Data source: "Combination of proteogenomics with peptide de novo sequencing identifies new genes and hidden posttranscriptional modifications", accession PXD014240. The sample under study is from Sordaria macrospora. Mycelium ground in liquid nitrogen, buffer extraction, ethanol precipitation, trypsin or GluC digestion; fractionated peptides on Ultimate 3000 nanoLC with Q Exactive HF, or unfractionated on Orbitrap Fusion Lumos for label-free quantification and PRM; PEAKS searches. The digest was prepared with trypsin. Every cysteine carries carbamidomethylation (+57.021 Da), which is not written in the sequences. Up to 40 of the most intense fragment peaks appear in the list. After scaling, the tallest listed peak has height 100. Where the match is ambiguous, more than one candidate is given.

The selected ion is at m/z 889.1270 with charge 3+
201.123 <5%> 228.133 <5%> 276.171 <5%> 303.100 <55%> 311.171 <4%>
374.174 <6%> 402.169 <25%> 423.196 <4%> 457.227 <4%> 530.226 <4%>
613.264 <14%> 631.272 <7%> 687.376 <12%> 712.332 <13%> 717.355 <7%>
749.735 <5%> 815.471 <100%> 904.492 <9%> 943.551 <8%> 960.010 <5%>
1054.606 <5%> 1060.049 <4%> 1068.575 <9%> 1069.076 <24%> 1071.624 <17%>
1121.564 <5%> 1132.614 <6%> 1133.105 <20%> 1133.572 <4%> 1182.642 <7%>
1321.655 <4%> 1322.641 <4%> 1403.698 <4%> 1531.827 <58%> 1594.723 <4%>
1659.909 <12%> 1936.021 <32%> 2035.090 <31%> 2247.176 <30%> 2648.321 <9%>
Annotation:
815.471	y8
1071.624	y10 +QK
1531.827	y14
1659.909	y15 +K
1936.021	y17 +EF
2035.090	y18 +V
1068.575	y19^2 +T
1132.614	y20^2 +Q
303.100	b2 +(+42.01)-ME
402.169	b3 +V
530.226	b4 +Q
631.272	b5 +T
1594.723	b13
1054.606	y10-NH3
960.010	y17-NH3^2
1060.049	y19-NH3^2
2247.176	y20-NH3
613.264	b5-H2O
712.332	b6-H2O
374.174	a3
201.123	TV internal
228.133	VQ internal
276.171	FK internal
717.355	PFTDQK internal
ID: (+42.01)-MEVQTVEFKPFTDQKPGTSGLRK 0.90
Formula: C118H189N31O37S; Calculated monoisotopic mass: 2664.3581 Da; Precursor mass error: +0.4 ppm; Explained intensity: 79%; Backbone bonds with an ion: 9 of 22; Source protein: Phosphoglucomutase (SMACR_04221, A0A8S8ZTC5); Neutral mass: 2664.359 Da; Order taken from the database: M1-E2, E7-F8, P10-D13, Q14-K15, P16-K23